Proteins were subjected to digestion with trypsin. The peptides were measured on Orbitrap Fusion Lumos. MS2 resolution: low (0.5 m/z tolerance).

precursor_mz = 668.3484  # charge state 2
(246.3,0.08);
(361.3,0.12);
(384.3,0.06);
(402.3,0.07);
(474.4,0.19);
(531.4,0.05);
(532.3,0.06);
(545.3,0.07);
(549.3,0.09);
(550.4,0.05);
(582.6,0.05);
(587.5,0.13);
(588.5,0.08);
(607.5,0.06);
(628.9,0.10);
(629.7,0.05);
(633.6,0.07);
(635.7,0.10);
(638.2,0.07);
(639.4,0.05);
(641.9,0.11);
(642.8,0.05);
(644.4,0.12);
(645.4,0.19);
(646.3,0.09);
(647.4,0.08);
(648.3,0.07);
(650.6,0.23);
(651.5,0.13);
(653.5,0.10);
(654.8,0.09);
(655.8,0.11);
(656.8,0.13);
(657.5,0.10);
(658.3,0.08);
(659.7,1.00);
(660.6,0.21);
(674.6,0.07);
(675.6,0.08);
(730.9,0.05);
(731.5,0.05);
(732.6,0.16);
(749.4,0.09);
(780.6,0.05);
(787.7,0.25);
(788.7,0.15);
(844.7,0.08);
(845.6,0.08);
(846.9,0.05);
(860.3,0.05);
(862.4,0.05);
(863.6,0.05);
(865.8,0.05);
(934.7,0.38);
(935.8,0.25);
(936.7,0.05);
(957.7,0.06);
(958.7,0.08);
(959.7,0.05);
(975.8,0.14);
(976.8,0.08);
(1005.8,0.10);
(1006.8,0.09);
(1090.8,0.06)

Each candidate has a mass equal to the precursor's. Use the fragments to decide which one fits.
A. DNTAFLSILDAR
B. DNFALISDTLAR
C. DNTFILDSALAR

It's A: DNTAFLSILDAR.

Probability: 0.99
Fragment ions: 659.7 prec-H2O++, 934.7 y8+, 935.8 y8+ iso1, 787.7 y7+, 645.4 b6-NH3+, 474.4 y4+, 788.7 y7+ iso1, 975.8 b9+, 587.5 y5+, 644.4 b6-H2O+, 361.3 y3+, 657.5 y6-NH3+, 1005.8 y9+, 646.3 b6-NH3+ iso1, 549.3 b5+, 749.4 b7+, 845.6 b8-NH3+, 958.7 b9-NH3+, 844.7 b8-H2O+, 976.8 b9+ iso1, 246.3 y2+, 674.6 y6+, 402.3 b4+, 1090.8 b10+, 384.3 b4-H2O+, 957.7 b9-H2O+, 531.4 b5-H2O+, 959.7 b9-NH3+ iso1, 731.5 b7-H2O+